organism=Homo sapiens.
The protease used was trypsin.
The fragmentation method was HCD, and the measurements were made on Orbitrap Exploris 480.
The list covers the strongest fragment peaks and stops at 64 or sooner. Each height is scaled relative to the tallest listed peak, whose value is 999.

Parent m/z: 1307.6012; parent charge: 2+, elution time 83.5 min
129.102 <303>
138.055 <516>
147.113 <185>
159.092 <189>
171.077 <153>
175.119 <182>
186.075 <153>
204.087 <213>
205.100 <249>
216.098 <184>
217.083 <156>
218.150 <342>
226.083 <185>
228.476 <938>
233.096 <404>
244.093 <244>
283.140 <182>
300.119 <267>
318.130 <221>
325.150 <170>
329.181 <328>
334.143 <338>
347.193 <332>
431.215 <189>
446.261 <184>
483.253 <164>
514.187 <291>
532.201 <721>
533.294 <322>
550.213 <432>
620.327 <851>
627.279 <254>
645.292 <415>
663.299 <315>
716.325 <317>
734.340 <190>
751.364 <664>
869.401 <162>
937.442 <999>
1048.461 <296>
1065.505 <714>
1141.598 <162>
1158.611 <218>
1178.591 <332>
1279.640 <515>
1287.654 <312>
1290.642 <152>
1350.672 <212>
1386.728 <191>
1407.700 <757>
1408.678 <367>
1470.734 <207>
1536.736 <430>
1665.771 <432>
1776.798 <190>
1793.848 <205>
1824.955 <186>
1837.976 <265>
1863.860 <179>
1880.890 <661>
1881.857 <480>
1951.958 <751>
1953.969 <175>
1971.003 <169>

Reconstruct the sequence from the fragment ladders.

The precursor at m/z 1307.6012 with charge 2+ has a neutral mass of 2613.188 Da.

The y ladder begins at 19.018 (water plus a proton) and is read from the C-terminus:
y1 147.113: +128.095 = K
y2 218.150: +71.037 = A
y3 347.193: +129.043 = E
y4 446.261: +99.068 = V
y5 533.294: +87.033 = S
y6 620.327: +87.033 = S
y7 751.364: +131.037 = M
y8 937.442: +186.078 = W
y9 1065.505: +128.063 = Q
y10 1178.591: +113.086 = L/I
y11 1279.640: +101.049 = T
y12 1350.672: +71.032 = A
y13 1407.700: +57.028 = G
y14 1536.736: +129.036 = E
y15 1665.771: +129.035 = E
y16 1793.848: +128.077 = Q
y17 1880.890: +87.042 = S
Going from the last y ion to the whole peptide (MH+): 733.31 = a gap (residues unknown)

b series, reading in from the N-terminus, initial value a proton (1.007):
b2 233.096: +232.089 = possibly M + T (order not shown)
b3 334.143: +101.047 = T
b5 550.213: +216.070 = possibly D + T, or E + S (order not shown)
b6 663.299: +113.086 = L/I
b7 734.340: +71.041 = A
b(n) 1863.860: +1129.520 = a gap (residues unknown)

So far the sequence reads [232.089 Da]T[216.070 Da]LASQEEGATLQWMSSVEAK, with masses in place of the unread parts. L is written for L/I.

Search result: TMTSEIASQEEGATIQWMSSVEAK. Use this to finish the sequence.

- TM: calculated 232.088, observed 232.089
- SE: calculated 216.075, observed 216.070
Peptide mass: 2613.194 Da (calculated).

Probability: 99%
Fragment ions:
| m/z | ion |
|---|---|
| 937.442 | y(8) |
| 620.327 | y(6) |
| 1407.700 | y(13) |
| 532.201 | b(5)-H2O |
| 1065.505 | y(9) |
| 751.364 | y(7) |
| 1880.890 | y(17) |
| 1279.640 | y(11) |
| 550.213 | b(5) |
| 1665.771 | y(15) |
| 1536.736 | y(14) |
| 645.292 | b(6)-H2O |
| 233.096 | b(2) |
| 218.150 | y(2) |
| 334.143 | b(3) |
| 1178.591 | y(10) |
| 347.193 | y(3) |
| 329.181 | y(3)-H2O |
| 533.294 | y(5) |
| 716.325 | b(7)-H2O |
| 663.299 | b(6) |
| 129.102 | y(1)-H2O |
| 205.100 | a(2) |
| 318.130 | int. WM |
| 1350.672 | y(12) |
| 1793.848 | y(16) |
| 734.340 | b(7) |
| 1776.798 | y(16)-NH3 |
| 159.092 | imm W |
| 431.215 | int. TSEI |
| 147.113 | y(1) |
| 446.261 | y(4) |
| 216.098 | int. SQ |
| 1863.860 | b(17) |
| 217.083 | int. SE |